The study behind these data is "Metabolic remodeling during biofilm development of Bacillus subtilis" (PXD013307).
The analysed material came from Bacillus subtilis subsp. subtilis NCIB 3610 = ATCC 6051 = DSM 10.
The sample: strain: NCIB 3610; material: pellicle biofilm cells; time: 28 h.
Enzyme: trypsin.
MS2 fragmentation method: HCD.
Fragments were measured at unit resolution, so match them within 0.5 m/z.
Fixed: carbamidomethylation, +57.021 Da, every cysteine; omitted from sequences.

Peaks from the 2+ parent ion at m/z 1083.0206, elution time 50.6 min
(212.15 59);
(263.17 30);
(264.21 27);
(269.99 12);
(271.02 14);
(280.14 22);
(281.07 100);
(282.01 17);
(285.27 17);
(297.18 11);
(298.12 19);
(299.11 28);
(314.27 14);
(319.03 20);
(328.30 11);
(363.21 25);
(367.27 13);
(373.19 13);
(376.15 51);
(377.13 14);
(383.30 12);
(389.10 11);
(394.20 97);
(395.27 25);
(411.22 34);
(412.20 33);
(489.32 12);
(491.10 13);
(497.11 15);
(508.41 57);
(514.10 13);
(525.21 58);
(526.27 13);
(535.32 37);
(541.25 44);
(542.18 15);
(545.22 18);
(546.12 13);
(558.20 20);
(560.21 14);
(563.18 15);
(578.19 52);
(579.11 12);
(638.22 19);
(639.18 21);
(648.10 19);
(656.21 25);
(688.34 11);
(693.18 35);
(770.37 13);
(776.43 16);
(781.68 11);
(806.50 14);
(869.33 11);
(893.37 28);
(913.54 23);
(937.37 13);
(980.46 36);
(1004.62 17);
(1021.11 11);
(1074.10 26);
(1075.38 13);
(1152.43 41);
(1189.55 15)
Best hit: NPSILMLDEATSSLDSQSEK (99%)
Monoisotopic mass: 2164.0205 Da
Error: +2.8 ppm
Bonds covered: 13 of 19
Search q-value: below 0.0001
What each peak is: 363.21 y3, 491.10 y4, 578.19 y5, 693.18 y6, 806.50 y7, 893.37 y8, 980.46 y9, 541.25 y10++, 1152.43 y11, 212.15 b2, 299.11 b3, 525.21 b5, 656.21 b6, 560.21 y5-H2O, 281.07 b3-H2O, 394.20 b4-H2O, 638.22 b6-H2O, 639.18 b6-NH3, 271.02 a3, 1074.10 precursor-H2O++, 526.27 b5 M+1, 579.11 y5 M+1